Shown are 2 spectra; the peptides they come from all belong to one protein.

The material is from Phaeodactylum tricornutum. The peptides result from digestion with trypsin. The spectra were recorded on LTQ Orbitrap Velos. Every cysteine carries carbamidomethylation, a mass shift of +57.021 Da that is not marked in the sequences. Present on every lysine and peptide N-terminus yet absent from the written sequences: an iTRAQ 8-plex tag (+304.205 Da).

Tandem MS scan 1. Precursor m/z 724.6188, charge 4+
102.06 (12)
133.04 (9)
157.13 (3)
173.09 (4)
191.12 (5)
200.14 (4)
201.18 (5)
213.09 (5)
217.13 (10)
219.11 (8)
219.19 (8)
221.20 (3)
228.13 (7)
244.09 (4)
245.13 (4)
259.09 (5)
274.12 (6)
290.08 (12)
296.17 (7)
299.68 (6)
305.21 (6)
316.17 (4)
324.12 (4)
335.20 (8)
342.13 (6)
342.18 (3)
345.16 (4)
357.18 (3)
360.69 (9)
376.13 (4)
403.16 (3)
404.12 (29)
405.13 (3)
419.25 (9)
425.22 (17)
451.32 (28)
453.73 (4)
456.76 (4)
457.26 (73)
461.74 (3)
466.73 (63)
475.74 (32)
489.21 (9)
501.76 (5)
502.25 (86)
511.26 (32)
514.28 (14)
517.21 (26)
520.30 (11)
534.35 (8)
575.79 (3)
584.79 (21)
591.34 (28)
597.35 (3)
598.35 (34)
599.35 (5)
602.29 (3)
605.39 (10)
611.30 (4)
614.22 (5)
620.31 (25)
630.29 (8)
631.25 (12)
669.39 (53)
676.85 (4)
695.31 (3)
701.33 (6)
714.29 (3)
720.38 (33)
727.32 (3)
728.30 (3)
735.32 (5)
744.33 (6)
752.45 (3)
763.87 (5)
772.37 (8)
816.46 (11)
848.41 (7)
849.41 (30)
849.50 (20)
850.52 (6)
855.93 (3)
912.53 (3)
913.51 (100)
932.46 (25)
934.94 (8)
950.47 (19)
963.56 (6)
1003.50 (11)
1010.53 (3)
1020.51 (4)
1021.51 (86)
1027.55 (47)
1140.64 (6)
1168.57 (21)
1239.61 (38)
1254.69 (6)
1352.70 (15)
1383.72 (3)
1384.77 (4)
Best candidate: NTAEETAFAICENINPFAM[Oxidation]K
Certainty: 99%
Marked peaks: 913.51 [y5] | 1021.51 [b7] | 457.26 [y5^2] | 669.39 [y3] | 1027.55 [y6] | 1239.61 [b9] | 598.35 [y2] | 720.38 [b4] | 849.41 [b5] | 404.12 [int CEN] | 591.34 [b3] | 451.32 [y1] | 517.21 [int ICEN] | 932.46 [b6-H2O] | 1168.57 [b8] | 950.47 [b6] | 1352.70 [b10] | 514.28 [y6^2] | 290.08 [int CE] | 102.06 [imm(E)] | 816.46 [y4] | 1003.50 [b7-H2O] | 520.30 [b2] | 217.13 [int PF-CO] | 605.39 [y3-CH4SO] | 419.25 [b1] | 133.04 [imm(C(cam))] | 219.11 [int AF] | 772.37 [y10^2] | 335.20 [y3^2] | 534.35 [y2-CH4SO] | 228.13 [int NI] | 1140.64 [y7] | 305.21 [intact tag] | 963.56 [y6-CH4SO] | 299.68 [y2^2] | 274.12 [int IC] | 763.87 [y10-NH3^2] | 259.09 [int EE] | 191.12 [int AF-CO] | 200.14 [int NI-CO] | 244.09 [int EN] | 316.17 [int PFA] | 345.16 [int AIC] | 245.13 [int PF] | 173.09 [int TA] | 855.93 [y12-NH3^2] | 357.18 [int ENI] | 1010.53 [y6-NH3] | 752.45 [y4-CH4SO] | 403.16 [int ICE] | 1383.72 [y9]

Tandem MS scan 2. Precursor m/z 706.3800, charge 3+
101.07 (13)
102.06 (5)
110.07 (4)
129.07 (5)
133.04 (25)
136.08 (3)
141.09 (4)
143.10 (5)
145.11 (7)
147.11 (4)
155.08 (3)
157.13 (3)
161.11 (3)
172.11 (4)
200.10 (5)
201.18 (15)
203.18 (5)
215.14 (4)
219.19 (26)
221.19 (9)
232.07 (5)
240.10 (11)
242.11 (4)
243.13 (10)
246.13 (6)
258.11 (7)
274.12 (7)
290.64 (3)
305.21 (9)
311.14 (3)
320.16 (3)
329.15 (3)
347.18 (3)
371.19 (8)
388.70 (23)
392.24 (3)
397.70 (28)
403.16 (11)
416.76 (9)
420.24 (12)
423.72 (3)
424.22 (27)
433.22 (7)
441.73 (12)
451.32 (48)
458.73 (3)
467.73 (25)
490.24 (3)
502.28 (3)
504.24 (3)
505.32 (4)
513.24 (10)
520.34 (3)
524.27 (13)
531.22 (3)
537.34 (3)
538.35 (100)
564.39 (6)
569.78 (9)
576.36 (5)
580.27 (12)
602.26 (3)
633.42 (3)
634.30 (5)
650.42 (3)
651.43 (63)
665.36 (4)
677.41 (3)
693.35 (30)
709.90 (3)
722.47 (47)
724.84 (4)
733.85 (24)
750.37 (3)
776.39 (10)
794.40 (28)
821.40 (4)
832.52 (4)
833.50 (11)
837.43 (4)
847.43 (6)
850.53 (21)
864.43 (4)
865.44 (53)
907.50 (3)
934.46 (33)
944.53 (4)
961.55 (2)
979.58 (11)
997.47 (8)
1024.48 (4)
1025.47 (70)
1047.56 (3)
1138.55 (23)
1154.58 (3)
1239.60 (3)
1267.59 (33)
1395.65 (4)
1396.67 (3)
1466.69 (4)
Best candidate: DCLTACLEQALSK
Certainty: 99%
Marked peaks: 538.35 [y2] | 1025.47 [b6] | 651.43 [y3] | 865.44 [b5] | 451.32 [y1] | 722.47 [y4] | 1267.59 [b8] | 693.35 [b3] | 794.40 [b4] | 133.04 [imm(C(cam))] | 1138.55 [b7] | 850.53 [y5] | 101.07 [imm(Q)] | 580.27 [b2] | 420.24 [b1] | 979.58 [y6] | 833.50 [y5-NH3] | 403.16 [int CLE] | 240.10 [int EQ-H2O] | 776.39 [b4-H2O] | 243.13 [int LE] | 416.76 [y5-H2O^2] | 305.21 [intact tag] | 371.19 [int LEQ] | 997.47 [a6] | 258.11 [int EQ] | 274.12 [int CL] | 847.43 [b5-H2O] | 246.13 [int CL-CO] | 232.07 [int AC] | 200.10 [int QA] | 102.06 [imm(E)] | 832.52 [y5-H2O] | 665.36 [a3] | 1466.69 [b10] | 172.11 [int QA-CO] | 215.14 [int LT] | 1395.65 [b9] | 311.14 [int EQA-H2O] | 633.42 [y3-H2O] | 531.22 [int CLEQ] | 329.15 [int EQA] | 1239.60 [a8] | 392.24 [a1] | 520.34 [y2-H2O] | 961.55 [y6-H2O]

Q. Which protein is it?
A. ABC transporter domain-containing protein (PHATRDRAFT_27838, B7G0T6).

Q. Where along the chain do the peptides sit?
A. DCLTACLEQALSK (74-86), NTAEETAFAICENINPFAMK (92-111).

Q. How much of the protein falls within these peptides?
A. 3% of the protein: 33 of 1040 residues.